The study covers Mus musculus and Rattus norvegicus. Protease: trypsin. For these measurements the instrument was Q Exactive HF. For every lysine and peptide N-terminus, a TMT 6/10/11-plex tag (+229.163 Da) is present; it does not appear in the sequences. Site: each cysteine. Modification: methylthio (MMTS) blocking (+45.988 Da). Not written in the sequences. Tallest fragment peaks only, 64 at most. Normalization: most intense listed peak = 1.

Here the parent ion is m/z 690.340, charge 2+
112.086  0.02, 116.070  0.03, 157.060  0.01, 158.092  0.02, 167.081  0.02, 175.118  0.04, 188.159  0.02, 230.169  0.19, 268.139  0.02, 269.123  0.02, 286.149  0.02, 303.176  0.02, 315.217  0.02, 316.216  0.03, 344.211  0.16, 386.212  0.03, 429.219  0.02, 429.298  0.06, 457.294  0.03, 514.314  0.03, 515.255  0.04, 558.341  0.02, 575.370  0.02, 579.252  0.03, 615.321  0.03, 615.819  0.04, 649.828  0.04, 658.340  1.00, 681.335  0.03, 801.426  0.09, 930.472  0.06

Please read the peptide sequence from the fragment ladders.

Precursor m/z = 690.340, charge = 2+, neutral mass = 1378.665 Da.

y series | from C-terminus | start H2O + H+ (19.018):
y1 175.118: +156.100 = R
y2 303.176: +128.058 = Q
y4 579.252: +276.076 = perhaps E + M(+15.99) (order unknown)
Subtracting the last y ion from MH+: 800.42 = residues left unassigned

Here is the b series, read from the N-terminus and starting from a proton (1.007):
b1 344.211: +343.204 = N with the terminal +229.16
b2 457.294: +113.083 = L/I
b3 558.341: +101.047 = T
b5 801.426: +243.085 = perhaps D + Q, or E + N, or G + W (order unknown)
b6 930.472: +129.046 = E
Whole peptide (MH+, less water) minus the last b ion: 431.19 = residues left unassigned

b 930.472 plus y 303.176 differs from the neutral mass plus two protons by 147.03 = M(+15.99)

So far the sequence reads NLT<gap 243.085>EM[Oxidation]QR, with masses in place of the unread parts. I and L are not distinguished.

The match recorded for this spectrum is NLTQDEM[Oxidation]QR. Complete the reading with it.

QD weighs 243.086, for the gap of 243.085.
The peptide's calculated mass is 1378.671 Da.

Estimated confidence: 99%
Annotated peaks:
* 175.118 = y1
* 303.176 = y2
* 579.252 = y4
* 344.211 = b1
* 457.294 = b2
* 558.341 = b3
* 801.426 = b5
* 930.472 = b6
* 158.092 = y1-NH3
* 286.149 = y2-NH3
* 386.212 = y3-CH4SO
* 515.255 = y4-CH4SO
* 316.216 = a1
* 429.298 = a2
* 658.340 = parent-CH4SO²⁺
* 681.335 = parent-H2O²⁺
* 112.086 = immonium R-NH3
* 230.169 = cleaved tag